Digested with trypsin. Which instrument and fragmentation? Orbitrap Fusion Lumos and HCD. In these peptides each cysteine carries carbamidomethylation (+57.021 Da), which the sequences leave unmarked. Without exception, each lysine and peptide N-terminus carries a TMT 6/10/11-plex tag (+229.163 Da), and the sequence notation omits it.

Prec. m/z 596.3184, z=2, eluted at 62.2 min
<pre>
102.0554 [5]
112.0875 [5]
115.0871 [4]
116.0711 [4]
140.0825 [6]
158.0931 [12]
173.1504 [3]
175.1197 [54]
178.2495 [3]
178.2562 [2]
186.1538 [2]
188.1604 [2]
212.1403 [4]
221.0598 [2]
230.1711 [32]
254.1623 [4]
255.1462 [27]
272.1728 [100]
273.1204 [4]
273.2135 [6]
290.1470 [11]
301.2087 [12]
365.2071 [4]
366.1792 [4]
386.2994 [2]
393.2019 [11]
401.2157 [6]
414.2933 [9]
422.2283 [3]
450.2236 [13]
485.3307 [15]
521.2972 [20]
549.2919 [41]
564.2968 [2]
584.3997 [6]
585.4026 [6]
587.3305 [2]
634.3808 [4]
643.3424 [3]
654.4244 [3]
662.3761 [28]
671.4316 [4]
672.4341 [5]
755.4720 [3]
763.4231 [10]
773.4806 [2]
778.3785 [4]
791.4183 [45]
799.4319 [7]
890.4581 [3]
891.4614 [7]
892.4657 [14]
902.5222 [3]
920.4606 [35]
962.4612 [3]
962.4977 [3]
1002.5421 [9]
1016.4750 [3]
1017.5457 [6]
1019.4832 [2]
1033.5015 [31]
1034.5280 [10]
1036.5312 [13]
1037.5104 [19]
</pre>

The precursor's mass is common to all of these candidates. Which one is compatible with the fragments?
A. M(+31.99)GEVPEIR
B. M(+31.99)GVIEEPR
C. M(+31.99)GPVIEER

Candidate B.

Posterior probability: 0.90
Marked peaks: 102.0554 = imm(E); 112.0875 = imm(R-NH3); 158.0931 = y1-NH3; 175.1197 = y1; 230.1711 = cleaved tag; 254.1623 = y2-H2O; 255.1462 = y2-NH3; 272.1728 = y2; 365.2071 = a1; 393.2019 = b1; 401.2157 = y3; 422.2283 = a2; 450.2236 = b2; 521.2972 = a3; 549.2919 = b3; 634.3808 = a4; 643.3424 = y5; 662.3761 = b4; 763.4231 = a5; 791.4183 = b5; 799.4319 = y7; 892.4657 = a6; 920.4606 = b6